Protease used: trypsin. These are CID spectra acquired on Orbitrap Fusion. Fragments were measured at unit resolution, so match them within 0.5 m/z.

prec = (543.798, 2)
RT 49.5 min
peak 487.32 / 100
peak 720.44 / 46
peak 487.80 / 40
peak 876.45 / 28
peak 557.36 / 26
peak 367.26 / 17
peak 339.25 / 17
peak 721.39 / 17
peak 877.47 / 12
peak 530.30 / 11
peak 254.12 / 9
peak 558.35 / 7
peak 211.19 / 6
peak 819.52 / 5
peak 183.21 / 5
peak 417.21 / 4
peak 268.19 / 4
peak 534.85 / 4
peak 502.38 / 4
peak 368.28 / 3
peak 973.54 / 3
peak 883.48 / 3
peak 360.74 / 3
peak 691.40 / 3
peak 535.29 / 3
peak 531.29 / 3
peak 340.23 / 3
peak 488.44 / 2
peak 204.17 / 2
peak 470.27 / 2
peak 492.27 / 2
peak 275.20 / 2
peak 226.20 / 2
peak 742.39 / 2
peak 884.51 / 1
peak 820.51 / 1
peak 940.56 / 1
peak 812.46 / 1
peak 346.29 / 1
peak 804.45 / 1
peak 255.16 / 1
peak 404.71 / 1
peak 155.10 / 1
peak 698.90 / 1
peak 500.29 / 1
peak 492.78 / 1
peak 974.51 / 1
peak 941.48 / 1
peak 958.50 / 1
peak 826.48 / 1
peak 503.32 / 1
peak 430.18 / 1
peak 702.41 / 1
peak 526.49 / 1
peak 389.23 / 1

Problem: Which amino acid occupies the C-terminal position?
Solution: Residue: lysine (K).

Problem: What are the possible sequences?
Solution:
* LPGVYPNAAGK	confident

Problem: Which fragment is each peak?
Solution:
183.21 → a2
204.17 → y2
211.19 → b2
268.19 → b3
275.20 → y3
339.25 → a4
360.74 → y7++
367.26 → b4
368.28 → b4 isotope
487.32 → y10++
502.38 → a5
530.30 → b5
531.29 → b5 isotope
534.85 → precursor-H2O++
557.36 → y6
558.35 → y6 isotope
720.44 → y7
721.39 → y7 isotope
812.46 → b8
819.52 → y8
820.51 → y8 isotope
876.45 → y9
877.47 → y9 isotope
883.48 → b9
884.51 → b9 isotope
973.54 → y10
974.51 → y10 isotope

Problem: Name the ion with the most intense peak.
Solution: The signal at m/z 487.32 corresponds to y10++, namely the last 10 residues (PGVYPNAAGK), charge 2+.

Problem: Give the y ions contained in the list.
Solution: y2, y3, y6, y7, y8, y9 and y10.

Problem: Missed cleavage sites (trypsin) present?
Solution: It has none.